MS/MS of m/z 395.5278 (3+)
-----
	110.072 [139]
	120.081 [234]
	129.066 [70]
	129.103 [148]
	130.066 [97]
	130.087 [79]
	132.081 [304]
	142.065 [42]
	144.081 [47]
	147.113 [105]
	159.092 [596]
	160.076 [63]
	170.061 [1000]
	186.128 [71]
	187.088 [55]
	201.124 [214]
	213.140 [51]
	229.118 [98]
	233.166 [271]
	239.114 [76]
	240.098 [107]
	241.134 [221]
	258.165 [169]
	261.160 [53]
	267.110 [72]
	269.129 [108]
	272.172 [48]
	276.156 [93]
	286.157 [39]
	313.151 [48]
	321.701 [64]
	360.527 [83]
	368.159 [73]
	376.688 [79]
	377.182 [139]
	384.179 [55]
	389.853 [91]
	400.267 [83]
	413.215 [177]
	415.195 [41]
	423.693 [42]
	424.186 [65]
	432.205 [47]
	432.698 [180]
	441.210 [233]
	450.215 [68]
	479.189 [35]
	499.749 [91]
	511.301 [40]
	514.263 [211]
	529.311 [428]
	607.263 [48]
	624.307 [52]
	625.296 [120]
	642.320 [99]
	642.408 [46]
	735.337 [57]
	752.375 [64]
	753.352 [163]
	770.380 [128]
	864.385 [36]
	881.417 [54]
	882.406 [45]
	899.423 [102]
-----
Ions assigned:
110.072	immonium H
129.103	y1-H2O
130.087	y1-NH3
147.113	y1
159.092	immonium W
201.124	internal VE-CO
229.118	internal VE
239.114	internal TH
267.110	internal HE
276.156	y2
286.157	b2
313.151	y5-NH3²⁺
368.159	internal THE
376.688	y6-H2O²⁺
377.182	y6-NH3²⁺
389.853	precursor-NH3³⁺
413.215	y3
415.195	b3
441.210	y7-H2O²⁺
450.215	y7²⁺
499.749	y8²⁺
514.263	y4
624.307	y5-H2O
625.296	y5-NH3
642.320	y5
752.375	y6-H2O
753.352	y6-NH3
770.380	y6
881.417	y7-H2O
899.423	y7
Assignment: WVEQQTHEK - confident, 99%
Monoisotopic mass: 1183.5622 Da; Precursor mass error: -0.5 ppm; Share of listed intensity explained: 46%; Backbone bonds with an ion: 8 of 8; Organism: Danio rerio; Precursor neutral mass: 1183.562 Da; Residues the ladder does not order: none

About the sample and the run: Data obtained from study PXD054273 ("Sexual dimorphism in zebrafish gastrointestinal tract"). The sample under study is from Danio rerio. The sample: material: gastrointestinal tract. Proteolytic enzyme: trypsin. Fragmentation by HCD; spectra measured on Q Exactive HF.